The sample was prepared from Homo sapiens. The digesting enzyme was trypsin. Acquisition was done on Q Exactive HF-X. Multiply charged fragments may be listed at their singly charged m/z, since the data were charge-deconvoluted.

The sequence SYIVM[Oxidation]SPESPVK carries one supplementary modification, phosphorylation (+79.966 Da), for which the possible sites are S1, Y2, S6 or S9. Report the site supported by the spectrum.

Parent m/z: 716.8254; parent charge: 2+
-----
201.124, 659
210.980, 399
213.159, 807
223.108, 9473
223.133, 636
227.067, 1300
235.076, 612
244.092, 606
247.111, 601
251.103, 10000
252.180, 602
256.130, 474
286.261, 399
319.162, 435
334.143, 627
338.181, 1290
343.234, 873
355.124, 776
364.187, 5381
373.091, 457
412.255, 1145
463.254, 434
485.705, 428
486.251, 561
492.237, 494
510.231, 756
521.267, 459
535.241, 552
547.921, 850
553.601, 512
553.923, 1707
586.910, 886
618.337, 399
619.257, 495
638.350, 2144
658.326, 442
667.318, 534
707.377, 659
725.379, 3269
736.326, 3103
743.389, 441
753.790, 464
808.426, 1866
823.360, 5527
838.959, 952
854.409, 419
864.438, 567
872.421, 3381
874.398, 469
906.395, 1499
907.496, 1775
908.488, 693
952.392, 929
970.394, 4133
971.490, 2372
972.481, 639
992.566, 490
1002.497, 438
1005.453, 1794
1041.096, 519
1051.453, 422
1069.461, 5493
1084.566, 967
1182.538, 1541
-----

There is a fit between y4+ at 510.231 and y6+ at 736.326 and S9, and none between y4+ at 510.231 and y6+ at 736.326 and S6. Placement on S9 fits b2+ at 251.103, y7+ at 823.360 and y9+ at 1069.461; placement on Y2 does not. b2+ at 251.103, y7+ at 823.360 and y9+ at 1069.461 can be matched with the modification on S9, but not with it on S1. The peptide is SYIVM[Oxidation]SPES[Phospho]PVK; the site is S9.

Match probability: 99%
Fragment matches: {"y3+": 343.234, "y4+": 510.231, "y6+": 736.326, "y7+": 823.360, "y8+": 970.394, "y8++": 485.705, "y9+": 1069.461, "y9++": 535.241, "y10+": 1182.538, "b2+": 251.103, "b3+": 364.187, "b4+": 463.254, "y4-H3PO4+": 412.255, "y6-H3PO4+": 638.350, "y7-H3PO4+": 725.379, "y8-H3PO4+": 872.421, "y8-CH4SO+": 906.395, "y8-H2O+": 952.392, "y9-H3PO4+": 971.490, "y9-CH4SO+": 1005.453, "y9-H2O+": 1051.453, "y9-H3PO4++": 486.251, "y10-H3PO4+": 1084.566, "a2+": 223.108, "int(IV)": 213.159, "int(M[Oxidation]S)": 235.076, "int(VM[Oxidation])": 247.111, "int(VM[Oxidation]S)": 334.143, "y9-H3PO4+ isotope": 972.481}